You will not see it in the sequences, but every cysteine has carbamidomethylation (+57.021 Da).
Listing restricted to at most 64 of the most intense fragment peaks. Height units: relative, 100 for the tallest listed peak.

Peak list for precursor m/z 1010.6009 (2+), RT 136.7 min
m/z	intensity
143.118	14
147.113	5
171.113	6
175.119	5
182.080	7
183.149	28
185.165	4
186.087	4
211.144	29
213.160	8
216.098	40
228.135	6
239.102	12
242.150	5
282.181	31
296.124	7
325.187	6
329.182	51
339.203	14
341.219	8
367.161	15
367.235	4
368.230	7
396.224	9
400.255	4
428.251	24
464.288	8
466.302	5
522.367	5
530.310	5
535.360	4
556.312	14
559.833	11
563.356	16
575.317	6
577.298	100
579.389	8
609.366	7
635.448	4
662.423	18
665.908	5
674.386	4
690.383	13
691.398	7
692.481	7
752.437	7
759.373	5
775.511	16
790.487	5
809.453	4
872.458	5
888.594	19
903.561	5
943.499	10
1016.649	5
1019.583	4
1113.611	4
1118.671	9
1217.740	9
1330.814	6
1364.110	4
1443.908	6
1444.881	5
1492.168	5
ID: SQLVQPVGPLVVLLPLAGGY - confident
Theoretical neutral mass: 2019.1768 Da | Precursor mass error: +5.1 ppm | Protein's organism: Homo sapiens | Peptide ends: one end was not made by the enzyme | Residues the ladder does not order: S1-Q2, P6-V7, P9-L10, P15-L16
Assignments: {"182.08": "y1", "183.15": "int(PL-28)", "185.17": "int(LV-28)", "186.09": "int(AGG)", "211.14": "int(PL)", "213.16": "int(LV)", "216.10": "b2", "228.14": "int(VQ)", "239.10": "y2", "242.15": "int(QL)", "282.18": "int(PLA)", "296.12": "y3", "325.19": "int(VQP)", "329.18": "b3", "339.20": "int(PLAG)", "341.22": "int(QLV)", "367.16": "y4", "367.24": "int(VGPL)", "396.22": "int(PLAGG)", "400.26": "a4", "428.25": "b4", "464.29": "int(PVGPL)", "522.37": "int(PLVVL)", "556.31": "b5", "563.36": "int(PVGPLV)", "577.30": "y6", "635.45": "int(PLVVLL)", "690.38": "y7", "752.44": "b7", "809.45": "b8", "1019.58": "b10", "1118.67": "b11", "1217.74": "b12", "1330.81": "b13", "1443.91": "b14"}

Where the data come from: The sample was taken from Homo sapiens. Protease used: trypsin. The fragmentation method was HCD, and the measurements were made on Q Exactive Plus.